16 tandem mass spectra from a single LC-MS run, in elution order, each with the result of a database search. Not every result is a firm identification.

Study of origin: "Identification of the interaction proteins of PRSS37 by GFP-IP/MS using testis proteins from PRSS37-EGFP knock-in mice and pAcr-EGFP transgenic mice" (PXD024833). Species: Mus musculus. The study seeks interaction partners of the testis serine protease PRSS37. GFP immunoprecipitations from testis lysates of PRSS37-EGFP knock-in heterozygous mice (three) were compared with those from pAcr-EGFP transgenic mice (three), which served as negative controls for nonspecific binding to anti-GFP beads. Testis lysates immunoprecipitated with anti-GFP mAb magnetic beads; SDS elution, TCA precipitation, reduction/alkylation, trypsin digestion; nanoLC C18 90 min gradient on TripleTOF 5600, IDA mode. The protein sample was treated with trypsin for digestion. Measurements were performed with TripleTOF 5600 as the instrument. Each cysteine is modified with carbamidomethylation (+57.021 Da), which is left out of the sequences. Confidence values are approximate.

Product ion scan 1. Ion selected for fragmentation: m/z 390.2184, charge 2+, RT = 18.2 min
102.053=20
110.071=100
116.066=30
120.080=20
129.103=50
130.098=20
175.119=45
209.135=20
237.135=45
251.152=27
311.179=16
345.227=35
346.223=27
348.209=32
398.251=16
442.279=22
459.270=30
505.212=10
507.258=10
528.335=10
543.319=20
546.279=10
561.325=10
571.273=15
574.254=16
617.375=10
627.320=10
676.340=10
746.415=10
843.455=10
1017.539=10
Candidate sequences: unidentified

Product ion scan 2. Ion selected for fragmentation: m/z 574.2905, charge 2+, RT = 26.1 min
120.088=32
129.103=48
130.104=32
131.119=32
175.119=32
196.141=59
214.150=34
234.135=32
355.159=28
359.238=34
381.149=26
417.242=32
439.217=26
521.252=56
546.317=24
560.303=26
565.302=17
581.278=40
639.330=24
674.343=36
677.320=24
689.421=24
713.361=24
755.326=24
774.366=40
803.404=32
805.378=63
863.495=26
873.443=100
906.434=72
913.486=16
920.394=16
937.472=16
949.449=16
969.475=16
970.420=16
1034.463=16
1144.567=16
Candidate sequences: unidentified

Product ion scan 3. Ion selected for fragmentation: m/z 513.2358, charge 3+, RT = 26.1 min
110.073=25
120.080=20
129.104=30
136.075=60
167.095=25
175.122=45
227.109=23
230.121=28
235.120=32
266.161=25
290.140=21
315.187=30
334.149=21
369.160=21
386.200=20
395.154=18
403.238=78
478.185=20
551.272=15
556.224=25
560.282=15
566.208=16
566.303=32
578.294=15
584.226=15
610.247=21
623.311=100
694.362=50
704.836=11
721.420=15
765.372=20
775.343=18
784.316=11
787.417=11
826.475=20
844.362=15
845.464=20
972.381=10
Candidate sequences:
  YPHCTGGAAGYIDR | probable
Explained intensity: 34%
Protein: Heparan-alpha-glucosaminide N-acetyltransferase (Hgsnat, Q3UDW8)
Assigned peaks: 110.07 [H immonium]; 136.08 [Y immonium]; 175.12 [y1]; 395.15 [internal PHC]; 403.24 [y3]; 566.30 [y4]; 610.25 [internal PHCTGG]; 694.36 [y6]; 844.36 [b8]

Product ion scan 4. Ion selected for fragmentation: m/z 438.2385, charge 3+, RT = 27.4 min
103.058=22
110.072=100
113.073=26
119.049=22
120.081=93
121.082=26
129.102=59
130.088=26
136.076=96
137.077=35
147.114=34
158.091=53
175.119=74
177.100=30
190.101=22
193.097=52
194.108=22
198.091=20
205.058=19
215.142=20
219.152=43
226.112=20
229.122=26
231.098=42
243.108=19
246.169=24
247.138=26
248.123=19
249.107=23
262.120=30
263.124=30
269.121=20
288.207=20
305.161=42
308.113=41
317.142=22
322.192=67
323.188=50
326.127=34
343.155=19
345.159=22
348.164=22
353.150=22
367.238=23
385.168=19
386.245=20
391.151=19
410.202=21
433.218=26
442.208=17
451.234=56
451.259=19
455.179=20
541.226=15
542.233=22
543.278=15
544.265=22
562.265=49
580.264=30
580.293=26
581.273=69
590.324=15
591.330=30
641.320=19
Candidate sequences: not identified

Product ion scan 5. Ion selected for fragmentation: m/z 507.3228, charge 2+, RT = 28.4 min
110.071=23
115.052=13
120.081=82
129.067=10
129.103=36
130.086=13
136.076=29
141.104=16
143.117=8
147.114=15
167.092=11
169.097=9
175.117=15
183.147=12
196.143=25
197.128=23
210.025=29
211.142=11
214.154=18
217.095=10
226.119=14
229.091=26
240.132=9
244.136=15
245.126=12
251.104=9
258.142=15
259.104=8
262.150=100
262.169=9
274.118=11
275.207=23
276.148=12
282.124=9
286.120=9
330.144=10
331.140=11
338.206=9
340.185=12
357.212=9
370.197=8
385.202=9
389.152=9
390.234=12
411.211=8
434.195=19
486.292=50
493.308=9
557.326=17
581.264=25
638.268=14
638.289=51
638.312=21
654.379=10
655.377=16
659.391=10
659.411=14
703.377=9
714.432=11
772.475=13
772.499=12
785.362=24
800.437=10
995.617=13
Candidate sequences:
  QILGVIDKK | probable
Explained intensity: 19%
Assigned peaks: 129.10 [y1-H2O]; 130.09 [y1-NH3]; 147.11 [y1]; 214.15 [a2]; 275.21 [y2]; 338.21 [b3-NH3]; 390.23 [y3]; 486.29 [y4-NH3]; 493.31 [b5-H2O]; 659.41 [y6]; 772.50 [y7]

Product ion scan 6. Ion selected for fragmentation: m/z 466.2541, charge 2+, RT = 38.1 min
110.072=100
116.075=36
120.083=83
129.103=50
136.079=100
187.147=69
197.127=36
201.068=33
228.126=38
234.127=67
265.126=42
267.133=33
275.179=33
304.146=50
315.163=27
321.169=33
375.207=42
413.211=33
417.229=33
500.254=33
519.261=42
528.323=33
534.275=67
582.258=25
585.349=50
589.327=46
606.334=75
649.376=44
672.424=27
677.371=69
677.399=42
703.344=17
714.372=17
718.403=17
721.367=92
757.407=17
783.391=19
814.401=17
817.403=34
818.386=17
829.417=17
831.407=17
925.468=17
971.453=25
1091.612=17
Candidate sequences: none found

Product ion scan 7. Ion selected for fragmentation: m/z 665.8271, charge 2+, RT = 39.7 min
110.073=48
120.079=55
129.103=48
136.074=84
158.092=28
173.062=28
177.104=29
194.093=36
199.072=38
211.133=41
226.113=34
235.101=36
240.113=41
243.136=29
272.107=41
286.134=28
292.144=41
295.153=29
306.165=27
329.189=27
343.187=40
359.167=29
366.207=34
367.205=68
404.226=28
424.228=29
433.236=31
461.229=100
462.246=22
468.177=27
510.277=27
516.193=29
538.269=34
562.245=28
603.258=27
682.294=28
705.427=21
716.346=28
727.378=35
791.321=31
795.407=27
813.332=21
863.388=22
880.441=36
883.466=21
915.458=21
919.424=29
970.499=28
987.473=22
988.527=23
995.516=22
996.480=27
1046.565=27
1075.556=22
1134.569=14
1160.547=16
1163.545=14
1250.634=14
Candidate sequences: none found

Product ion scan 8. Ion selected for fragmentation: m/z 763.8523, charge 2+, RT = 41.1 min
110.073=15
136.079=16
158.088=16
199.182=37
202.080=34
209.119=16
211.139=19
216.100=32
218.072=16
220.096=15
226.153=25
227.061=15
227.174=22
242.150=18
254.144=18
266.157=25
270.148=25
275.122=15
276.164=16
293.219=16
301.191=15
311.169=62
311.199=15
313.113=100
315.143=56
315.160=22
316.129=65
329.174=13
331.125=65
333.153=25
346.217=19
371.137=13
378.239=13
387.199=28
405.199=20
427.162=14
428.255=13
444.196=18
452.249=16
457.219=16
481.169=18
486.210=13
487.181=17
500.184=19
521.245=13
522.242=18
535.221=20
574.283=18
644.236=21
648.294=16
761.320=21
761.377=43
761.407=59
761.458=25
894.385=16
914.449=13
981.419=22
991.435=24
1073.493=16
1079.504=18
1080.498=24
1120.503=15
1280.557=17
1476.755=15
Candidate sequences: no confident match

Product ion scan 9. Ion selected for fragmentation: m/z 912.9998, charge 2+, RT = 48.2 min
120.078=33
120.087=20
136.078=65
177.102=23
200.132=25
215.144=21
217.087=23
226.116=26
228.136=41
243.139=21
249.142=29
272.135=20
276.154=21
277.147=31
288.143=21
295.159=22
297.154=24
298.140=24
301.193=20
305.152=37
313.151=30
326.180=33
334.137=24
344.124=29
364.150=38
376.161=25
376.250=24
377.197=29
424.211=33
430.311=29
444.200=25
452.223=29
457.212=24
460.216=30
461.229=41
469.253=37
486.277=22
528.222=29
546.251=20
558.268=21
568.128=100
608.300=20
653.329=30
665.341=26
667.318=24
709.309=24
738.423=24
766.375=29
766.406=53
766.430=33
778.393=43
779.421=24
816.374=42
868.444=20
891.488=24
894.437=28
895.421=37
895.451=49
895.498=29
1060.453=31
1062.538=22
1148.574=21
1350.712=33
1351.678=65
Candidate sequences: no peptide assigned

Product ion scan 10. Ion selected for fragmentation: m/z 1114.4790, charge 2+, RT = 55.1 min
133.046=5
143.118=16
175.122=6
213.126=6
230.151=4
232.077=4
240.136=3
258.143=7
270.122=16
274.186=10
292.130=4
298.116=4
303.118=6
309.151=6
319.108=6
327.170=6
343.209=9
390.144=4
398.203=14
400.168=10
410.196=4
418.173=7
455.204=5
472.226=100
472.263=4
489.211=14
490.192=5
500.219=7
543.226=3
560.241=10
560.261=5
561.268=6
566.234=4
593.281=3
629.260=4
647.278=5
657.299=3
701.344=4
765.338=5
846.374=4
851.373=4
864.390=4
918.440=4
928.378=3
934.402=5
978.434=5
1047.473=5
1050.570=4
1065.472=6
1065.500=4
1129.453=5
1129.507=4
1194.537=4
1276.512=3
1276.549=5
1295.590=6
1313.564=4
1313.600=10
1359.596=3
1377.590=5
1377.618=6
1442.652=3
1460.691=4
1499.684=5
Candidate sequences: unidentified

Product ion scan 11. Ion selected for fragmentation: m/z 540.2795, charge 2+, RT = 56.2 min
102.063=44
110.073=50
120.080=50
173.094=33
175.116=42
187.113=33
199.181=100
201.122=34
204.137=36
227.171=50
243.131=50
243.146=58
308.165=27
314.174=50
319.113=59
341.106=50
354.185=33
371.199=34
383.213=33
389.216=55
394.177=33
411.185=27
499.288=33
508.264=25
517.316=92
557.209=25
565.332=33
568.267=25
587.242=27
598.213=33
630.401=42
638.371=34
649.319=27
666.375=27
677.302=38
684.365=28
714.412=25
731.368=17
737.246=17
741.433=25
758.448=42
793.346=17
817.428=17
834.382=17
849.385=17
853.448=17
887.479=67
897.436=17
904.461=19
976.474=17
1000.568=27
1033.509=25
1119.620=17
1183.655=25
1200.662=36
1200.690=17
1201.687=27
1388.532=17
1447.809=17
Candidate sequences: unidentified

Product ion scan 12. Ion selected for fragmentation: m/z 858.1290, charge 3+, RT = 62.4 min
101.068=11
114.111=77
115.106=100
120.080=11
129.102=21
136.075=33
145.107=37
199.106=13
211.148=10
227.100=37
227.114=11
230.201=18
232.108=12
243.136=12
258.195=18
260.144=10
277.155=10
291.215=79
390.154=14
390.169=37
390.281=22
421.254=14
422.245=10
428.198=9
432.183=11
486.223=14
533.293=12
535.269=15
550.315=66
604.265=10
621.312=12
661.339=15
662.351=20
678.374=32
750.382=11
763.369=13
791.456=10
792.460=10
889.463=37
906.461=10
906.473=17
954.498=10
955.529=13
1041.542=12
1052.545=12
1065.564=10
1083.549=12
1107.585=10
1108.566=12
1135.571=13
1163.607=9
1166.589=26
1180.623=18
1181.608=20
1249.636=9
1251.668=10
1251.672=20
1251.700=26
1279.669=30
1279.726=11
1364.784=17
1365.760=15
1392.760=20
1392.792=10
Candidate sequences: none found

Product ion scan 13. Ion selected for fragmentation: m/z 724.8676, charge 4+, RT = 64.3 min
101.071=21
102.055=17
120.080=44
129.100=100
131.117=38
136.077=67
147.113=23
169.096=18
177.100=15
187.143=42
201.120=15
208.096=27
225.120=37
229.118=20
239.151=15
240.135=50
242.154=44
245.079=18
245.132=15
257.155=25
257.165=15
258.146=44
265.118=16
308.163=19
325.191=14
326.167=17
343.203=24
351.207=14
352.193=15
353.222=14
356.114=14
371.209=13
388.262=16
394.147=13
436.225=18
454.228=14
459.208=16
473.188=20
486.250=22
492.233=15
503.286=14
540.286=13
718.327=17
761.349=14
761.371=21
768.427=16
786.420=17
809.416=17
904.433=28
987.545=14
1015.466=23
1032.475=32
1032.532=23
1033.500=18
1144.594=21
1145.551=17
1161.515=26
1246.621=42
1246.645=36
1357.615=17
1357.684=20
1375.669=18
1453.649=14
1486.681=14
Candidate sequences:
  LQTLQSVRPAFMDEYEKVEEDLQK | probable
Explained intensity: 32%
Protein: Clusterin-associated protein 1 (Cluap1, Q8R3P7)
Assigned peaks: 101.07 [Q immonium]; 102.06 [E immonium]; 120.08 [F immonium]; 136.08 [Y immonium]; 147.11 [y1]; 225.12 [b2-NH3]; 242.15 [b2]; 258.15 [y2-NH3]; 325.19 [b3-H2O]; 326.17 [b3-NH3]; 343.20 [b3]; 388.26 [y3]; 394.15 [internal FMD]; 473.19 [internal VEED]; 486.25 [y4-NH3]; 503.29 [y4]; 761.37 [y6]; 1375.67 [b23++]

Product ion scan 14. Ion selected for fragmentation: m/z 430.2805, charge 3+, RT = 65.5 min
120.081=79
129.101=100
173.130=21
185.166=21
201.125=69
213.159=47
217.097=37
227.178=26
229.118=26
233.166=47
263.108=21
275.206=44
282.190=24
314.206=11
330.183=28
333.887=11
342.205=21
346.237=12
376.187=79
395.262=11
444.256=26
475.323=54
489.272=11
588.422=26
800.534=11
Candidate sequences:
  LFDLLVLSLKK | favoured
Assigned peaks: 120.08 [F immonium]; 129.10 [y1-H2O]; 233.17 [a2]; 275.21 [y2]; 314.21 [internal LSL]; 342.21 [internal DLL]; 376.19 [b3]; 475.32 [y4]; 489.27 [b4]

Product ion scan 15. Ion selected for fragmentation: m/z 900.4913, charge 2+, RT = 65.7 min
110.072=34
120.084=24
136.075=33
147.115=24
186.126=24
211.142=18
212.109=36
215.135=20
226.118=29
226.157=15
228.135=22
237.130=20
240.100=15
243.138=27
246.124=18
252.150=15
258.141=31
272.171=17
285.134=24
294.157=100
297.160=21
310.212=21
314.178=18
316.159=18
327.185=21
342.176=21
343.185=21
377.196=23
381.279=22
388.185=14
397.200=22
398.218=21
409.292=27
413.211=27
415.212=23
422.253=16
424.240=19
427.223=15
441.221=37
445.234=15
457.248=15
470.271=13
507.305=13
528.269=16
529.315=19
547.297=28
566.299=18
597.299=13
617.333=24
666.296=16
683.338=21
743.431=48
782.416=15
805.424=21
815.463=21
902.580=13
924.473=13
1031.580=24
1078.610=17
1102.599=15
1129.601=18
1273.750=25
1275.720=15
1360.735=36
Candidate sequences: no reliable match

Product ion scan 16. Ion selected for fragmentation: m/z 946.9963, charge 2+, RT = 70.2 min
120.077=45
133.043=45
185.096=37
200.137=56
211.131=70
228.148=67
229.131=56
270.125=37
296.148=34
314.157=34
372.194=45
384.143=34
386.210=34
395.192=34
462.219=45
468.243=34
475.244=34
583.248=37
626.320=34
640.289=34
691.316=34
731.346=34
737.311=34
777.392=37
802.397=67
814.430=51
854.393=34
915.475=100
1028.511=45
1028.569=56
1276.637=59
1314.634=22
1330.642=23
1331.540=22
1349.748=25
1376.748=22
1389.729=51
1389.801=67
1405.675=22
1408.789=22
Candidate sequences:
  ETCLITFLLAGIECPR | uncertain
Assigned peaks: 133.04 [C(cam) immonium]; 731.35 [y6]; 802.40 [y7]; 915.48 [y8]; 1028.57 [y9]; 1389.73 [y12]